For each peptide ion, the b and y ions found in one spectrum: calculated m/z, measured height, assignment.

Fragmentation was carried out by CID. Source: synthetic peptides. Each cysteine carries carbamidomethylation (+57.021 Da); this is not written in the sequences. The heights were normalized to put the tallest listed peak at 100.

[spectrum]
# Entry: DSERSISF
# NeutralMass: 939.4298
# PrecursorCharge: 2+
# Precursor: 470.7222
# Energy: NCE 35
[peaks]
  166.086 | 38.0% = y1
  203.066 | 4.0% = b2
  253.118 | 77.0% = y2
  305.171 | 1.0% = y5 2+
  332.109 | 2.0% = b3
  344.667 | 2.0% = b6 2+
  366.202 | 2.0% = y3
  369.693 | 1.0% = y6 2+
  388.183 | 28.0% = b7 2+
  413.209 | 3.0% = y7 2+
  453.234 | 26.0% = y4
  488.210 | 5.0% = b4
  575.242 | 6.0% = b5
  609.336 | 6.0% = y5
  688.326 | 100.0% = b6
  738.378 | 10.0% = y6
  775.358 | 60.0% = b7

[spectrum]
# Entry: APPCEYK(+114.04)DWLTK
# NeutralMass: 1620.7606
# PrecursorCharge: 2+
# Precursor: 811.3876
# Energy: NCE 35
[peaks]
  248.160 | 3.0% = y2
  361.245 | 3.0% = y3
  426.181 | 7.0% = b4
  534.280 | 4.0% = y7 2+
  538.229 | 2.0% = b8 2+
  547.324 | 21.0% = y4
  555.223 | 8.0% = b5
  631.269 | 2.0% = b9 2+
  662.351 | 16.0% = y5
  678.816 | 3.0% = y9 2+
  687.811 | 5.0% = b10 2+
  718.286 | 16.0% = b6
  727.343 | 100.0% = y10 2+
  738.335 | 2.0% = b11 2+
  775.869 | 83.0% = y11 2+
  904.489 | 10.0% = y6
  960.424 | 8.0% = b7
  1067.552 | 12.0% = y7
  1075.451 | 18.0% = b8
  1196.595 | 10.0% = y8
  1261.531 | 2.0% = b9
  1356.625 | 5.0% = y9
  1374.615 | 9.0% = b10
  1453.678 | 39.0% = y10
  1475.662 | 6.0% = b11

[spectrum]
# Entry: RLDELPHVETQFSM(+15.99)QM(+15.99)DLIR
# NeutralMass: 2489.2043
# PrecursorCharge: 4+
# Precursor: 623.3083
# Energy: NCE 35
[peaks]
  270.192 | 1.0% = b2
  288.203 | 14.0% = y2
  332.178 | 2.0% = y5 2+
  362.703 | 3.0% = b6 2+
  363.861 | 3.0% = b9 3+
  385.219 | 4.0% = b3
  396.208 | 10.0% = y6 2+
  397.544 | 1.0% = b10 3+
  401.287 | 9.0% = y3
  431.233 | 6.0% = b7 2+
  440.230 | 3.0% = b11 3+
  469.725 | 31.0% = y7 2+
  480.767 | 3.0% = b8 2+
  489.253 | 8.0% = b12 3+
  513.241 | 34.0% = y8 2+
  514.262 | 13.0% = b4
  516.314 | 31.0% = y4
  518.263 | 23.0% = b13 3+
  545.288 | 9.0% = b9 2+
  567.275 | 15.0% = b14 3+
  586.776 | 23.0% = y9 2+
  589.612 | 3.0% = y14 3+
  595.812 | 17.0% = b10 2+
  609.961 | 19.0% = b15 3+
  627.346 | 2.0% = b5
  650.805 | 14.0% = y10 2+
  658.973 | 31.0% = b16 3+
  659.841 | 95.0% = b11 2+
  663.349 | 30.0% = y5
  697.315 | 25.0% = b17 3+
  701.329 | 2.0% = y11 2+
  702.671 | 2.0% = y17 3+
  724.399 | 2.0% = b6
  733.375 | 100.0% = b12 2+
  735.010 | 34.0% = b18 3+
  765.850 | 2.0% = y12 2+
  772.705 | 25.0% = b19 3+
  776.891 | 38.0% = b13 2+
  791.408 | 41.0% = y6
  815.384 | 2.0% = y13 2+
  850.409 | 30.0% = b14 2+
  861.458 | 2.0% = b7
  883.914 | 1.0% = y14 2+
  914.438 | 8.0% = b15 2+
  938.443 | 16.0% = y7
  960.526 | 1.0% = b8
  1025.475 | 7.0% = y8
  1045.469 | 12.0% = b17 2+
  1102.012 | 11.0% = b18 2+

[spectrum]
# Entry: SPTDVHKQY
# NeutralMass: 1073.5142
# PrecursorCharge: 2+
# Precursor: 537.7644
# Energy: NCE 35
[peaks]
  182.081 | 2.0% = y1
  185.092 | 7.0% = b2
  286.140 | 3.0% = b3
  310.140 | 11.0% = y2
  337.685 | 6.0% = y5 2+
  383.198 | 13.0% = b7 2+
  395.198 | 2.0% = y6 2+
  401.167 | 18.0% = b4
  438.235 | 68.0% = y3
  445.722 | 28.0% = y7 2+
  447.227 | 100.0% = b8 2+
  494.248 | 31.0% = y8 2+
  500.235 | 14.0% = b5
  575.294 | 29.0% = y4
  637.294 | 21.0% = b6
  674.362 | 16.0% = y5
  765.389 | 33.0% = b7
  789.389 | 17.0% = y6
  890.437 | 16.0% = y7
  893.448 | 2.0% = b8

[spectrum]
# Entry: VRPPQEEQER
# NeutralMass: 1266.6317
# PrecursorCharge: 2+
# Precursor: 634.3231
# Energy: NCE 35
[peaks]
  256.177 | 25.0% = b2
  432.220 | 12.0% = y3
  458.212 | 8.0% = y7 2+
  482.746 | 1.0% = b8 2+
  506.738 | 66.0% = y8 2+
  547.267 | 3.0% = b9 2+
  561.263 | 19.0% = y4
  578.341 | 4.0% = b5
  584.789 | 2.0% = y9 2+
  690.305 | 3.0% = y5
  707.383 | 17.0% = b6
  818.364 | 3.0% = y6
  836.426 | 17.0% = b7
  915.417 | 6.0% = y7
  964.485 | 5.0% = b8
  1012.469 | 100.0% = y8
  1093.527 | 18.0% = b9

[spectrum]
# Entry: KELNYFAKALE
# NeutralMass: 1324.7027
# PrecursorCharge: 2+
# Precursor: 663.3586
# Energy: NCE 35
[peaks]
  258.145 | 3.0% = b2
  261.145 | 8.0% = y2
  332.182 | 3.0% = y3
  339.695 | 2.0% = y6 2+
  371.229 | 6.0% = b3
  398.205 | 1.0% = b6 2+
  433.724 | 1.0% = b7 2+
  460.277 | 10.0% = y4
  478.248 | 1.0% = y8 2+
  485.272 | 4.0% = b4
  497.771 | 6.0% = b8 2+
  531.314 | 26.0% = y5
  533.290 | 31.0% = b9 2+
  534.790 | 3.0% = y9 2+
  589.832 | 100.0% = b10 2+
  599.311 | 7.0% = y10 2+
  648.335 | 14.0% = b5
  678.382 | 12.0% = y6
  795.404 | 15.0% = b6
  841.445 | 12.0% = y7
  866.441 | 28.0% = b7
  955.488 | 11.0% = y8
  994.536 | 28.0% = b8
  1065.573 | 18.0% = b9
  1068.572 | 16.0% = y9
  1178.657 | 5.0% = b10
  1197.615 | 14.0% = y10

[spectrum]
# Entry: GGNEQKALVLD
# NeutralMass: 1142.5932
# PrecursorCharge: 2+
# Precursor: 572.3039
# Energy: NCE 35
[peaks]
  247.129 | 38.0% = y2
  346.197 | 9.0% = y3
  358.136 | 3.0% = b4
  399.709 | 1.0% = b8 2+
  449.243 | 29.0% = b9 2+
  459.281 | 3.0% = y4
  486.194 | 4.0% = b5
  505.785 | 100.0% = b10 2+
  515.282 | 2.0% = y9 2+
  530.318 | 2.0% = y5
  543.793 | 1.0% = y10 2+
  614.289 | 3.0% = b6
  658.413 | 4.0% = y6
  685.326 | 3.0% = b7
  786.472 | 5.0% = y7
  798.410 | 24.0% = b8
  897.479 | 89.0% = b9

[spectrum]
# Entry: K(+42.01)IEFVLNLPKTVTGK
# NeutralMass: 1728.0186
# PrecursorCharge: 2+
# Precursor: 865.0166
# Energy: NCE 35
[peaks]
  284.197 | 11.0% = b2
  305.182 | 9.0% = y3
  404.250 | 9.0% = y4
  413.239 | 18.0% = b3
  443.755 | 1.0% = b7 2+
  505.298 | 9.0% = y5
  535.832 | 3.0% = y10 2+
  560.308 | 16.0% = b4
  585.366 | 3.0% = y11 2+
  612.871 | 2.0% = b10 2+
  633.393 | 5.0% = y6
  659.376 | 28.0% = b5
  663.395 | 1.0% = b11 2+
  712.929 | 12.0% = b12 2+
  723.422 | 29.0% = y13 2+
  730.446 | 100.0% = y7
  763.453 | 2.0% = b13 2+
  772.460 | 16.0% = b6
  779.964 | 6.0% = y14 2+
  791.964 | 4.0% = b14 2+
  843.530 | 40.0% = y8
  886.503 | 10.0% = b7
  957.573 | 66.0% = y9
  999.587 | 36.0% = b8
  1070.657 | 100.0% = y10
  1096.640 | 1.0% = b9
  1169.725 | 39.0% = y11
  1224.735 | 2.0% = b10
  1316.794 | 31.0% = y12
  1325.783 | 5.0% = b11
  1424.851 | 14.0% = b12
  1445.836 | 31.0% = y13
  1525.899 | 6.0% = b13
  1558.920 | 1.0% = y14
  1582.920 | 2.0% = b14

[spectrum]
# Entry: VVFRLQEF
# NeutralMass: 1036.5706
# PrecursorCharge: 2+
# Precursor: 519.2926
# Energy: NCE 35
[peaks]
  166.086 | 17.0% = y1
  199.144 | 32.0% = b2
  295.129 | 18.0% = y2
  346.213 | 3.0% = b3
  372.232 | 3.0% = b6 2+
  420.224 | 3.0% = y6 2+
  423.187 | 17.0% = y3
  436.753 | 62.0% = b7 2+
  469.758 | 4.0% = y7 2+
  502.314 | 22.0% = b4
  536.271 | 5.0% = y4
  615.398 | 18.0% = b5
  692.373 | 11.0% = y5
  743.456 | 71.0% = b6
  839.441 | 100.0% = y6
  872.499 | 43.0% = b7
  938.509 | 3.0% = y7

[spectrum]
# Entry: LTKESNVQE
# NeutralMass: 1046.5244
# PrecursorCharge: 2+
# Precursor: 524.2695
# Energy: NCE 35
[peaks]
  215.139 | 21.2% = b2
  276.119 | 45.5% = y2
  343.234 | 12.1% = b3
  375.187 | 24.2% = y3
  386.714 | 12.1% = b7 2+
  417.204 | 6.1% = y7 2+
  450.743 | 97.0% = b8 2+
  467.727 | 6.1% = y8 2+
  472.277 | 39.4% = b4
  489.230 | 27.3% = y4
  559.309 | 30.3% = b5
  576.262 | 36.4% = y5
  673.352 | 33.3% = b6
  705.305 | 18.2% = y6
  772.420 | 100.0% = b7
  833.400 | 60.6% = y7
  900.479 | 63.6% = b8
  934.448 | 12.1% = y8

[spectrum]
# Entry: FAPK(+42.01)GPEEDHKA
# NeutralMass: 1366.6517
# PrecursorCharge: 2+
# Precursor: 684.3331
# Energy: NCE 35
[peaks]
  355.209 | 5.0% = y3
  486.271 | 2.0% = b4
  575.280 | 100.0% = y10 2+
  610.799 | 2.0% = y11 2+
  640.345 | 1.0% = b6
  825.374 | 2.0% = y7
  882.395 | 7.0% = y8
  1013.457 | 2.0% = b9
  1149.553 | 5.0% = y10
  1150.516 | 3.0% = b10

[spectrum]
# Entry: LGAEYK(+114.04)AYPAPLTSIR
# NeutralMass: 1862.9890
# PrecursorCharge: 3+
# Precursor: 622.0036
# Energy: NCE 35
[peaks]
  242.150 | 2.0% = b3
  343.713 | 63.0% = y6 2+
  371.193 | 9.0% = b4
  375.235 | 4.0% = y3
  379.232 | 2.0% = y7 2+
  424.219 | 1.0% = b7 2+
  427.758 | 100.0% = y8 2+
  476.283 | 17.0% = y4
  505.751 | 28.0% = b8 2+
  509.290 | 30.0% = y9 2+
  534.256 | 18.0% = b5
  544.809 | 1.0% = y10 2+
  554.277 | 8.0% = b9 2+
  589.367 | 57.0% = y5
  638.322 | 2.0% = b11 2+
  665.878 | 2.0% = y11 2+
  686.420 | 93.0% = y6
  694.864 | 4.0% = b12 2+
  745.388 | 3.0% = b13 2+
  747.409 | 4.0% = y12 2+
  757.457 | 11.0% = y7
  776.394 | 9.0% = b6
  788.904 | 1.0% = b14 2+
  811.930 | 3.0% = y13 2+
  847.431 | 20.0% = b7
  854.509 | 94.0% = y8
  875.960 | 6.0% = y15 2+
  1010.494 | 37.0% = b8
  1017.573 | 1.0% = y9
  1178.584 | 14.0% = b10

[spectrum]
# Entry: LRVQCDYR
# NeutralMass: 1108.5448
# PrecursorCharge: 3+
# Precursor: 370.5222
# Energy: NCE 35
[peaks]
  135.600 | 1.0% = b2 2+
  175.119 | 8.0% = y1
  185.134 | 4.0% = b3 2+
  227.108 | 14.0% = y3 2+
  249.163 | 42.0% = b4 2+
  270.192 | 50.0% = b2
  307.124 | 54.0% = y4 2+
  329.179 | 59.0% = b5 2+
  338.182 | 100.0% = y2
  369.261 | 1.0% = b3
  386.692 | 41.0% = b6 2+
  420.687 | 38.0% = y6 2+
  453.209 | 93.0% = y3
  468.224 | 2.0% = b7 2+
  497.319 | 38.0% = b4
  498.738 | 33.0% = y7 2+
  613.240 | 74.0% = y4
  657.350 | 3.0% = b5

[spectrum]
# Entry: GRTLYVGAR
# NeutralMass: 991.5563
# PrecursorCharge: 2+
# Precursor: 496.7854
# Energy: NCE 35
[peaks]
  175.119 | 37.0% = y1
  214.130 | 15.0% = b2
  214.634 | 7.0% = b4 2+
  246.156 | 4.0% = y2
  283.158 | 3.0% = y5 2+
  296.166 | 1.0% = b5 2+
  303.178 | 27.0% = y3
  315.178 | 8.0% = b3
  339.700 | 5.0% = y6 2+
  345.700 | 5.0% = b6 2+
  374.211 | 8.0% = b7 2+
  390.224 | 7.0% = y7 2+
  402.246 | 43.0% = y4
  409.730 | 3.0% = b8 2+
  428.262 | 11.0% = b4
  468.275 | 35.0% = y8 2+
  565.309 | 77.0% = y5
  591.325 | 53.0% = b5
  678.393 | 50.0% = y6
  690.393 | 52.0% = b6
  747.415 | 30.0% = b7
  779.441 | 100.0% = y7
  818.452 | 66.0% = b8